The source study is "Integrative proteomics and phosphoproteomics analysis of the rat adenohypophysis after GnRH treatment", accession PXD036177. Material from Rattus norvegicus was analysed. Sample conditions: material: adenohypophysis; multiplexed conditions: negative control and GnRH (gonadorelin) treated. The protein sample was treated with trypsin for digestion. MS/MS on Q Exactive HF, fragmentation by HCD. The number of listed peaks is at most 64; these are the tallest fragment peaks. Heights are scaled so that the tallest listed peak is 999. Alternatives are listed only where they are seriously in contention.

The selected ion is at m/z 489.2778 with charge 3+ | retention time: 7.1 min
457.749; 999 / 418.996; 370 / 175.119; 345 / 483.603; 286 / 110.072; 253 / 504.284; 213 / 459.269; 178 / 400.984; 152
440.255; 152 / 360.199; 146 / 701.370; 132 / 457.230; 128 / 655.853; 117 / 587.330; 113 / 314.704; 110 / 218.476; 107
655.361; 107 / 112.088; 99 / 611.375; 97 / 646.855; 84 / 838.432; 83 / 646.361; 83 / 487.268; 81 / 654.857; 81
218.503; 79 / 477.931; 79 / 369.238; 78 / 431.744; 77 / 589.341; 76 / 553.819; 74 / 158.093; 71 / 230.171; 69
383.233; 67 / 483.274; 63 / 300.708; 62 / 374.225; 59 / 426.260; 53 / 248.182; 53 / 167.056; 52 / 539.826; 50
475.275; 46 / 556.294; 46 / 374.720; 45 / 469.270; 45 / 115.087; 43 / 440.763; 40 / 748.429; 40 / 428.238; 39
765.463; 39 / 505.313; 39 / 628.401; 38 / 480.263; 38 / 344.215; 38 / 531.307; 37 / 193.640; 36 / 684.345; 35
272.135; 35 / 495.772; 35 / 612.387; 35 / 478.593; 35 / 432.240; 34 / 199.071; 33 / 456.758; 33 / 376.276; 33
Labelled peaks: 175.119 -> y1 +R | 360.199 -> y3 +AN | 459.269 -> y4 +V | 587.330 -> y5 +Q | 701.370 -> y6 +N | 838.432 -> y7 +H | 193.640 -> b1++ +(+229.16)-R | 628.401 -> b3 +IE | 314.704 -> b3++ | 765.463 -> b4 +H | 383.233 -> b4++ | 440.255 -> b5++ +N | 504.284 -> b6++ +Q | 553.819 -> b7++ +V | 589.341 -> b8++ +A | 646.361 -> b9++ +N | 158.093 -> y1-NH3 | 272.135 -> y2-NH3 | 684.345 -> y6-NH3 | 611.375 -> b3-NH3 | 748.429 -> b4-NH3 | 374.225 -> b4-H2O++ | 374.720 -> b4-NH3++ | 431.744 -> b5-NH3++ | 495.772 -> b6-NH3++ | 483.274 -> parent-H2O+++ | 483.603 -> parent-NH3+++ | 110.072 -> imm. H | 112.088 -> imm. R-NH3 | 230.171 -> intact tag
Proposed peptide: (+229.16)-RIEHNQVANR
Probability: 99%
Matched intensity: 48% | Bonds covered: 8 of 9 | Protein: Thymopoietin, isoform CRA_c (Tmpo, A6IFV7) | Position in protein: 215-224 | Observed mass: 1464.812 Da